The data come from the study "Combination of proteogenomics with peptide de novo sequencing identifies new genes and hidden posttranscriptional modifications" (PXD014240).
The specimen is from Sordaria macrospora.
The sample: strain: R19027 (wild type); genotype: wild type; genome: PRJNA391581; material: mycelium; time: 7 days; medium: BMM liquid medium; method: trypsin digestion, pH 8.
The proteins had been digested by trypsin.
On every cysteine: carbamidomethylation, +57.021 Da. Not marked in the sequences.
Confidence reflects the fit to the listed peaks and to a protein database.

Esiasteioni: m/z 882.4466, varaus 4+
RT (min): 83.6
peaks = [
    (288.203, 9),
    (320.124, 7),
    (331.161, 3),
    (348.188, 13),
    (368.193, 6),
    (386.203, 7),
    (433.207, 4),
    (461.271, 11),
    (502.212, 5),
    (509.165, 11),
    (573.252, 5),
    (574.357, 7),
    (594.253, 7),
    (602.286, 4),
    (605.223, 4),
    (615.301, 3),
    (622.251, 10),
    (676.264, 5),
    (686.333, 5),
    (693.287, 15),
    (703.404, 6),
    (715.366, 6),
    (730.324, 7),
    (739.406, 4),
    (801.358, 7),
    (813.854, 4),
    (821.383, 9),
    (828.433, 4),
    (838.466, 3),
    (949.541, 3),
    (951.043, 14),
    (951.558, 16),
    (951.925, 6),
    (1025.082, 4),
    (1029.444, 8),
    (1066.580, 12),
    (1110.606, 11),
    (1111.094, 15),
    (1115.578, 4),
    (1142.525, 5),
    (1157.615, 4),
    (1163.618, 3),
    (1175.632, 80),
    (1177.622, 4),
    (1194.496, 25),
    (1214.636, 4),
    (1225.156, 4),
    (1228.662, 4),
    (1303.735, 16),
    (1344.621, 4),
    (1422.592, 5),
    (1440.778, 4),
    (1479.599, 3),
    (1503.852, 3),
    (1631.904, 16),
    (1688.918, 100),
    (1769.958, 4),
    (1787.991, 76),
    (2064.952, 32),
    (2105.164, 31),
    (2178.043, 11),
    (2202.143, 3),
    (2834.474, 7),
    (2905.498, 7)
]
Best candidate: LPEGTQIVIDPWIYGSDGIKDESGKFYDDLR [90%]
Modified residues: none
Formula: C160H240N38O52
Calculated monoisotopic mass: 3525.7304 Da
Explained intensity: 14%
Cleavages seen: 10 of 30
Protein match: Amine oxidase (SMACR_08598, A0A8S8ZVK4)
Protein positions: 167-197
Protein's organism: Sordaria macrospora
Precursor neutral mass: 3525.757 Da
Peaks accounted for:
  2064.952 y18
  951.558 b9
  1066.580 b10
  2178.043 y19
  288.203 y2
  386.203 y3-NH3
  1344.621 y11
  739.406 b7
  615.301 y10++
  838.466 b8
  1163.618 b11